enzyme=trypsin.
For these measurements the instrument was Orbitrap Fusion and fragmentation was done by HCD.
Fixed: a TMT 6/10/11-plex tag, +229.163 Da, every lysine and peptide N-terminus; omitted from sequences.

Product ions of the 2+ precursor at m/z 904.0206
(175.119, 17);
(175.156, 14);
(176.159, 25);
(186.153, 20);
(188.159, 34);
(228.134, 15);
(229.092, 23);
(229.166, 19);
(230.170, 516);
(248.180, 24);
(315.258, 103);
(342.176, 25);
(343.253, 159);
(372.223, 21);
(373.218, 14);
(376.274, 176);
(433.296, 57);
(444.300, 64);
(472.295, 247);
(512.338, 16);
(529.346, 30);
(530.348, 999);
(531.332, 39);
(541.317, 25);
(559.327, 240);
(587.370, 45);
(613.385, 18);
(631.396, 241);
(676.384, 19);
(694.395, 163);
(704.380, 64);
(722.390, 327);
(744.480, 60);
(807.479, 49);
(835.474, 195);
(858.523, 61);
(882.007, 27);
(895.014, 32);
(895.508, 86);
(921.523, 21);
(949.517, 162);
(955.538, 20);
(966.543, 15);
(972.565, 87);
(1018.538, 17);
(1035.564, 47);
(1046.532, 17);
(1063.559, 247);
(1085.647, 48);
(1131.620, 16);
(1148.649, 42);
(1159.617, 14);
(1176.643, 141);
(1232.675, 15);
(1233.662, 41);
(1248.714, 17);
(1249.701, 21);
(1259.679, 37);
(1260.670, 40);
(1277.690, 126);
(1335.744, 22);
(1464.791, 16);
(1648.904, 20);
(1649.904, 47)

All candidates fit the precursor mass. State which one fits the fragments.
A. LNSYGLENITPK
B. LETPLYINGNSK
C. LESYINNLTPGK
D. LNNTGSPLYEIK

LESYINNLTPGK, option C.

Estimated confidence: confident
Annotated peaks: 228.134 internal IN, 229.092 internal NN, 230.170 cleaved tag, 315.258 a1, 342.176 internal INN, 343.253 b1, 376.274 y1, 433.296 y2, 444.300 a2, 472.295 b2, 512.338 y3-H2O, 530.348 y3, 531.332 a3, 541.317 b3-H2O, 559.327 b3, 613.385 y4-H2O, 631.396 y4, 694.395 a4, 704.380 b4-H2O, 722.390 b4, 744.480 y5, 807.479 a5, 835.474 b5, 858.523 y6, 895.014 p-H2O++, 895.508 p-NH3++, 921.523 a6, 949.517 b6, 955.538 y7-NH3, 972.565 y7, 1035.564 a7, 1046.532 b7-NH3, 1063.559 b7, 1085.647 y8, 1148.649 a8, 1159.617 b8-NH3, 1176.643 b8, 1248.714 y9, 1249.701 a9, 1259.679 b9-H2O, 1260.670 b9-NH3, 1277.690 b9, 1335.744 y10, 1464.791 y11